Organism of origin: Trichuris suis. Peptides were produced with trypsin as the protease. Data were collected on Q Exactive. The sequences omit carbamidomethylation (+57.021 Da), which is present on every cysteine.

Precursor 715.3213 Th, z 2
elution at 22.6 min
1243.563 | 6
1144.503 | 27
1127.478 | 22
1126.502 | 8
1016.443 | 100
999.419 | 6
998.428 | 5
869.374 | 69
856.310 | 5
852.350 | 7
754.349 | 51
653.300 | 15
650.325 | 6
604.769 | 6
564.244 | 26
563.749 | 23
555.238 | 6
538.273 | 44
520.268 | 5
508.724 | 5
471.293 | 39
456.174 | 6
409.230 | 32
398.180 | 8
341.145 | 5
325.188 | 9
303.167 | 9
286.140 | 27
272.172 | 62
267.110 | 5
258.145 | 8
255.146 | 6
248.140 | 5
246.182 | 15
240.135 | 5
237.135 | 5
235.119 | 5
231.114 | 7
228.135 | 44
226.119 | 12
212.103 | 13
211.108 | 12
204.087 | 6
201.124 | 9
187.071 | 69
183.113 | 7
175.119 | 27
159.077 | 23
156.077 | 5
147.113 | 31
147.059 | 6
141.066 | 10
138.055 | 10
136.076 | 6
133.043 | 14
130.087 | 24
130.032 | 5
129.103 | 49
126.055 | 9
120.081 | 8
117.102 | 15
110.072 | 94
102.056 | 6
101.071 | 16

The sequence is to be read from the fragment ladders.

The neutral mass is 1428.628 Da for the 2+ precursor at m/z 715.3213.

y-ion ladder, read starting at the C-terminus, from H2O plus a proton (19.018):
y1 175.119: +156.101 = R
y2 272.172: +97.053 = P
y3 409.230: +137.058 = H
y4 538.273: +129.043 = E
y5 653.300: +115.027 = D
y6 754.349: +101.049 = T
y7 869.374: +115.025 = D
y8 1016.443: +147.069 = F
y9 1144.503: +128.060 = Q
y10 1243.563: +99.060 = V
Gap between the last y ion and the whole peptide (MH+): 186.07 = possibly W, or A + D, or E + G (order not shown)

With a proton (1.007) as the starting point, the b ladder from the N-terminus reads:
b? 187.071: +186.064 = possibly W, or A + D, or E + G (order not shown)
b? 286.140: +99.069 = V

Combined: [186.064]VQFDTDEHPR. These steps give only the mass of each gap.

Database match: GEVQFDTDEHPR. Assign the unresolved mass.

Gap 186.064 -> GE (186.064)
Whole peptide: calculated 1428.627 Da, measured 1428.628.

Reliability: 99%
Matched peaks: {"y1": 175.119, "y2": 272.172, "y3": 409.230, "y4": 538.273, "y5": 653.300, "y6": 754.349, "y7": 869.374, "y8": 1016.443, "y8(2+)": 508.724, "y9": 1144.503, "y10": 1243.563, "b2": 187.071, "b3": 286.140, "y2-NH3": 255.146, "y4-H2O": 520.268, "y7-NH3": 852.350, "y8-H2O": 998.428, "y8-NH3": 999.419, "y9-NH3": 1127.478, "y9-H2O(2+)": 563.749, "y9-NH3(2+)": 564.244, "a2": 159.077, "a3": 258.145, "internal-VQ": 228.135, "internal-HP": 235.119, "internal-EH": 267.110, "Imm-Q": 101.071, "Imm-E": 102.056, "Imm-H": 110.072, "Imm-F": 120.081}